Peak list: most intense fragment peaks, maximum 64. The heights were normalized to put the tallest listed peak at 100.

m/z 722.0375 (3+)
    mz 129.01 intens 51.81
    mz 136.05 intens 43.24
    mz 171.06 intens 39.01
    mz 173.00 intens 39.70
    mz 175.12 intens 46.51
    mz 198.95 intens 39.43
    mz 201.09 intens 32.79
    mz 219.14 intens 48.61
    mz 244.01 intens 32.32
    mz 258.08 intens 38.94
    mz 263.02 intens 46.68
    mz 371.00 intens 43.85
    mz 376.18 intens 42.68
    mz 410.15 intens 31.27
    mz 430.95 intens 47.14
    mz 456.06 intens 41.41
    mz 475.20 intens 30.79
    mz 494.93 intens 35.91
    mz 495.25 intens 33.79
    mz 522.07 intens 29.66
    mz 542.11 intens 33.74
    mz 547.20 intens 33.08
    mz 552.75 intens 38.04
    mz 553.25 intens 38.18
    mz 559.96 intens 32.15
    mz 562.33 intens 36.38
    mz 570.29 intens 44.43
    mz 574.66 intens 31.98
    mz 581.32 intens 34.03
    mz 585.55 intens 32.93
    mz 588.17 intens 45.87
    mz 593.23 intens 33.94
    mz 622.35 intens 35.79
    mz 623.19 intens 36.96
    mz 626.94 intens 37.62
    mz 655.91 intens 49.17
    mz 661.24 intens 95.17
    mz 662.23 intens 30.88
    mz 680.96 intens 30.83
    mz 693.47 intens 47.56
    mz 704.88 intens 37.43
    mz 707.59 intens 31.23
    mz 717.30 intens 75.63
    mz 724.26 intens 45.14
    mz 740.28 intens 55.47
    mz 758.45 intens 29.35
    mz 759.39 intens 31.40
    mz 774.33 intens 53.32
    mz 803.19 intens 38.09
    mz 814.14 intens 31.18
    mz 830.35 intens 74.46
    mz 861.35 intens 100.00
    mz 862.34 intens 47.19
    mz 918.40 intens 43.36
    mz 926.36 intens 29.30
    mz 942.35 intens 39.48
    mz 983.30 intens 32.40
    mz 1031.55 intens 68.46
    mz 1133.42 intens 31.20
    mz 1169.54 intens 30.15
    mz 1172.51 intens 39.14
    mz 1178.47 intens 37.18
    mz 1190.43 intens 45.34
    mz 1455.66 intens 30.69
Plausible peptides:
* KSSDAVEISTDGLSIGEVTQK - very strong
Calculated monoisotopic mass: 2163.0907 Da; Intensity explained: 31%; Cleavages seen: 10 of 20; Source protein: Bifunctional pantoate ligase/cytidylate kinase (panC/cmk, Q110U9); Position in protein: 489-509; Taxon: Trichodesmium erythraeum; Measured neutral mass: 2163.091 Da; Order not shown by the fragments: K1-V6, S9-D11, G16-E17, T19-K21
Fragment annotation:
y(3) 376.18
y(4) 475.20
y(6) 661.24
y(7) 774.33
y(8) 861.35
y(10) 1031.55
y(14)²⁺ 724.26
b(6) 588.17
b(7) 717.30
b(8) 830.35
b(11) 1133.42
b(12) 1190.43
y(1)-H2O 129.01
y(6) isotope 662.23
y(8) isotope 862.34

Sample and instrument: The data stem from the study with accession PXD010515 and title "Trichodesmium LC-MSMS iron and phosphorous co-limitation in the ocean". Biological source: Trichodesmium erythraeum IMS101. Sample details: strain: IMS101. The peptides result from digestion with trypsin. Acquired on Orbitrap Fusion. The fragment scans are low resolution (about ±0.5 m/z).